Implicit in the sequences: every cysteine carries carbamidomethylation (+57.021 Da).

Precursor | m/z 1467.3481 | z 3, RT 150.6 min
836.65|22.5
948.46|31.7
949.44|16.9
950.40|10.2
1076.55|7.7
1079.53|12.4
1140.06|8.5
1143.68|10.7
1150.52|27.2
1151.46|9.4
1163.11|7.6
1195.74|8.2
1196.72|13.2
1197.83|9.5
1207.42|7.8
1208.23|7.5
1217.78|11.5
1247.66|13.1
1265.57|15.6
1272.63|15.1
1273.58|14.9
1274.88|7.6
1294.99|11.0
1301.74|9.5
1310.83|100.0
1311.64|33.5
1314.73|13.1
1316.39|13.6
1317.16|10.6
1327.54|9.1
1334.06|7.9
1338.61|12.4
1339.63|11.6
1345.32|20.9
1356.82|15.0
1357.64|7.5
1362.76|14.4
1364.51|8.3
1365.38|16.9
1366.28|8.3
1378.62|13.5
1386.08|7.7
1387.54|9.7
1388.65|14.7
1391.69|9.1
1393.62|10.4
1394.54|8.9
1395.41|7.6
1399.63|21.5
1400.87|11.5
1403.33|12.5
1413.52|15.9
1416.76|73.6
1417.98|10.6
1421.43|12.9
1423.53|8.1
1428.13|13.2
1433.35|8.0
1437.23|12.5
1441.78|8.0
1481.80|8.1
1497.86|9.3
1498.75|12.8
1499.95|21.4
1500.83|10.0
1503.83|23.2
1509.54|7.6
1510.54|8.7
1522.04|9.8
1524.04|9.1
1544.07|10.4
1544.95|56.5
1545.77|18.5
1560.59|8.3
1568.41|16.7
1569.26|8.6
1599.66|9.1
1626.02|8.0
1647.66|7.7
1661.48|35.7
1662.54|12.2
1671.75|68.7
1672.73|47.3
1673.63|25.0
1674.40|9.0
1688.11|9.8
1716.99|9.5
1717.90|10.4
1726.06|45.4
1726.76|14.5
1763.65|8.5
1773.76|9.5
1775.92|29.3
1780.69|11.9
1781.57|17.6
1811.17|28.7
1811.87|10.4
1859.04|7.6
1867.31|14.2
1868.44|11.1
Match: GFYPSDIAVEWESNGQPEN(+0.98)NYKTTPPVLDSDGSFFLYSK (weak, 60%); alternatively GFYPSDIAVEWESNGQPENN(+0.98)YKTTPPVLDSDGSFFLYSK (very weak, 20%); alternatively something else (very weak, 20%)
Precursor neutral mass: 4399.022 Da
Ion assignments for the leading candidate: 948.46 y(8); 949.44 y(8) iso1; 1079.53 b(10); 1140.06 y(20)++; 1150.52 y(10); 1151.46 y(10) iso1; 1265.57 y(11) or b(11); 1310.83 y(23)++; 1314.73 b(23)++; 1365.38 b(24)++; 1378.62 y(12); 1403.33 y(25)++; 1413.52 b(25)++; 1503.83 y(27)++; 1568.41 y(28)++ or b(28)++; 1626.02 b(29)++; 1661.48 y(29)++; 1671.75 y(15); 1672.73 y(15) iso1; 1726.06 y(30)++; 1726.76 b(31)++; 1780.69 b(16); 1867.31 y(33)++

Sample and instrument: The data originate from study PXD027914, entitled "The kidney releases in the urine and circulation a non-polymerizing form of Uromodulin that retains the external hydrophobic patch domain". organism=Homo sapiens. The study asks whether a non-polymerizing form of uromodulin that keeps the external hydrophobic patch (THP+EHP) exists in urine and serum. Uromodulin was immunoprecipitated from human urine (after removing polymerizing THP) or from serum and digested with trypsin or chymotrypsin to map its C terminus by LC-MS/MS with different fragmentation modes. Experimental condition: method: Orbitrap Fusion Lumos, trypsin digest, CID. Protein cleavage by trypsin. The peptide ions were fragmented by CID. Fragment masses are of low resolution, good to about 0.5 m/z.